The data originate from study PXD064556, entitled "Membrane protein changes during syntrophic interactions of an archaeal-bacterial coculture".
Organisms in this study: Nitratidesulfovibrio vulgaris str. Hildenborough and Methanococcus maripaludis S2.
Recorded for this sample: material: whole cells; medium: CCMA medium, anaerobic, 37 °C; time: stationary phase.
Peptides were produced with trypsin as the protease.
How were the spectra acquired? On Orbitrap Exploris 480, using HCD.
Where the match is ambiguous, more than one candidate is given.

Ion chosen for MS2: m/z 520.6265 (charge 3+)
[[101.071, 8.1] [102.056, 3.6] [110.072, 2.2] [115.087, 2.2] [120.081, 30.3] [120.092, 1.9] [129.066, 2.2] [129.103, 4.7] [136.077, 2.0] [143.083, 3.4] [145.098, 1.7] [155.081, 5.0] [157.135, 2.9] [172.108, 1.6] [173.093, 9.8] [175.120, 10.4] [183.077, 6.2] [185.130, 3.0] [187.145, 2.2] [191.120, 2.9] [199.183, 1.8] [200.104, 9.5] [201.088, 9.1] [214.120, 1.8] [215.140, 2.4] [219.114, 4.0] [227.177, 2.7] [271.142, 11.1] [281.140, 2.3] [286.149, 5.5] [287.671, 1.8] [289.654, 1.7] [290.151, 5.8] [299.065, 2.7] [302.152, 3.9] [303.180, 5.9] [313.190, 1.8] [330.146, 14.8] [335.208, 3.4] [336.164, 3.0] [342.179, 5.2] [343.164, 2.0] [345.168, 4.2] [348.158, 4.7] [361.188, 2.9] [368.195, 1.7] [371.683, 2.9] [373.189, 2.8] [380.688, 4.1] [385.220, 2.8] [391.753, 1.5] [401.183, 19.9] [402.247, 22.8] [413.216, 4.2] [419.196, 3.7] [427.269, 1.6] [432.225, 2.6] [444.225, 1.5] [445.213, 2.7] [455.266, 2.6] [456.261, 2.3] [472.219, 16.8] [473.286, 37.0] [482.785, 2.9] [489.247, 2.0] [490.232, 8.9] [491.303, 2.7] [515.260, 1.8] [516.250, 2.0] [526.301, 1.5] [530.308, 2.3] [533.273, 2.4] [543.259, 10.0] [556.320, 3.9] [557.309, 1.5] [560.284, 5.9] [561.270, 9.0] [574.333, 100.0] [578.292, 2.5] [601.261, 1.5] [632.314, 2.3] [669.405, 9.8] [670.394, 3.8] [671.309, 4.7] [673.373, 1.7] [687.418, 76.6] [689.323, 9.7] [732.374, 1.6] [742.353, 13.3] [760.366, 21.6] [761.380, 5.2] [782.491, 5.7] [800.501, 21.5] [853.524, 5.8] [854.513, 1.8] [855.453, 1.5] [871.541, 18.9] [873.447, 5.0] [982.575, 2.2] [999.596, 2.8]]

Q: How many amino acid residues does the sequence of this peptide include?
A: Its length is 15 residues.

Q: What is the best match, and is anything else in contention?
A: EAFAAAQALLTAVQR
Confidence: 99%
Not ruled out: none found

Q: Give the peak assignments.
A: y5 at 574.333; y6 at 687.418; y4 at 473.286; F immonium at 120.081; y3 at 402.247; b8 at 760.366; y7 at 800.501; b4-18 at 401.183; y8 at 871.541; b5-18 at 472.219; b3-18 at 330.146; b8-18 at 742.353; int(AAQ) at 271.142; y1 at 175.120; b6-18 at 543.259; a2 at 173.093; y6-18 at 669.405; b7 at 689.323; int(AQ) at 200.104; b2 at 201.088; b6 at 561.270; b5 at 490.232; Q immonium at 101.071; b2-18 at 183.077; y2 at 303.180; int(AFA) at 290.151; y8-18 at 853.524; y7-18 at 782.491; y2-17 at 286.149; int(AAAQ) at 342.179; b9 at 873.447; b3 at 348.158; int(AF) at 219.114; y5-18 at 556.320; y6-17 at 670.394; b4 at 419.196; a1 at 102.056; int(AA) at 143.083; y6-18^2 at 335.208; int(AL) at 185.130; int(AFAA) at 361.188; int(AF-28) at 191.120; int(AL-28) at 157.135; y9 at 999.596; y3-17 at 385.220; y9-18^2 at 491.303; int(LL) at 227.177; a6 at 533.273; int(LT) at 215.140; y4-17 at 456.261; int(AA-28) at 115.087; int(LT-28) at 187.145; y9-17 at 982.575; int(LL-28) at 199.183; int(AAA) at 214.120; y5^2 at 287.671; int(QAL) at 313.190; y8-17 at 854.513; y8-18^2 at 427.269; a8 at 732.374; int(AQ-28) at 172.108; y7-18^2 at 391.753; y5-17 at 557.309

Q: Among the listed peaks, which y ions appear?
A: y1, y2, y3, y4, y5, y6, y7, y8 and y9.

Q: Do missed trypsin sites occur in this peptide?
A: There are none.

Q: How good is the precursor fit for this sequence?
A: The calculated m/z is 520.6229, so the error is +7.0 ppm.

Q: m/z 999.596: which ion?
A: The ion at m/z 999.596 is y9, corresponding to the last 9 residues (QALLTAVQR), charge 1+.